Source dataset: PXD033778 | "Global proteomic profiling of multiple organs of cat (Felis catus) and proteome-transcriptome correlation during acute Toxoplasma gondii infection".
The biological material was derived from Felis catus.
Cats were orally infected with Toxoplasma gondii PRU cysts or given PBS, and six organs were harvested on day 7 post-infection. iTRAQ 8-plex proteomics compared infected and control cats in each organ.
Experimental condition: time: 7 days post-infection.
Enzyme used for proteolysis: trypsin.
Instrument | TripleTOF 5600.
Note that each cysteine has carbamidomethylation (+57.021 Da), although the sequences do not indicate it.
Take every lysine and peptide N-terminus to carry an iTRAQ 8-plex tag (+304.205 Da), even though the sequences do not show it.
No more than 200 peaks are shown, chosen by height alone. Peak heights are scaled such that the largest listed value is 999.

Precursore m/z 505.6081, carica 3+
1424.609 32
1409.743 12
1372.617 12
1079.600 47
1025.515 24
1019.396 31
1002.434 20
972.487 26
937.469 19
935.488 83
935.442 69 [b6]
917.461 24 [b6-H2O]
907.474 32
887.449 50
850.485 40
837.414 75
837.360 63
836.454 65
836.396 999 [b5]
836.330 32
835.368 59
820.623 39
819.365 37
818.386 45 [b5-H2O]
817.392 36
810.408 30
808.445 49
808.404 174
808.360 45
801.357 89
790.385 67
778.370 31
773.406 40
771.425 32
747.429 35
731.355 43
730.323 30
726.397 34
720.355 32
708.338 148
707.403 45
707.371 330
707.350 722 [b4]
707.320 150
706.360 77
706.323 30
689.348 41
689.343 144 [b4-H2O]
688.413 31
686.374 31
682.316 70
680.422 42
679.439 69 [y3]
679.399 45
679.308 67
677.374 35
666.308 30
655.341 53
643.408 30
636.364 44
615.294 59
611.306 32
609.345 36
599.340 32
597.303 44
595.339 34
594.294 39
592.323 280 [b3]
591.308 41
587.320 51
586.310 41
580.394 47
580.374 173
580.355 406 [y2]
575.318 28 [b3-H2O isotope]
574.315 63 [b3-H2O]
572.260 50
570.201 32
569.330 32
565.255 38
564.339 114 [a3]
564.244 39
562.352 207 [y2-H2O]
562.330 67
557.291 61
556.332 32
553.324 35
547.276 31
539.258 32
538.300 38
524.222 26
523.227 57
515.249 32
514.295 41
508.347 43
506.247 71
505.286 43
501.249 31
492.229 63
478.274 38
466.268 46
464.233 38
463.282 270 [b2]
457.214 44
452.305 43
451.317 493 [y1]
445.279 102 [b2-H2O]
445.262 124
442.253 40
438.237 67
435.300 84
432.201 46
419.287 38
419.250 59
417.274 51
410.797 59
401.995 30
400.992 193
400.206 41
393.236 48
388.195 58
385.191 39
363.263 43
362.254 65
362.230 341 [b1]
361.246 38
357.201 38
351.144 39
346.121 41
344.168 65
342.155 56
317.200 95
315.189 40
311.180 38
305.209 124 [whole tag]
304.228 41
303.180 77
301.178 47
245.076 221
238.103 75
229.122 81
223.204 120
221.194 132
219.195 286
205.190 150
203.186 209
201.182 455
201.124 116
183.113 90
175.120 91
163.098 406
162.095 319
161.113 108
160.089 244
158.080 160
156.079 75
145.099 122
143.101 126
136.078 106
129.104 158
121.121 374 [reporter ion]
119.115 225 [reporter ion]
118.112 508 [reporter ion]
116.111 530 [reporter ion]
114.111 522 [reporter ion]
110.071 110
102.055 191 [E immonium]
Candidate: GTEDEVEK
Reliability: 99%
PTMs: only the fixed ones; Formula: C50[13C]14H107N15[15N]2O24; Precursor mass error: -4.0 ppm; Explained intensity: 40%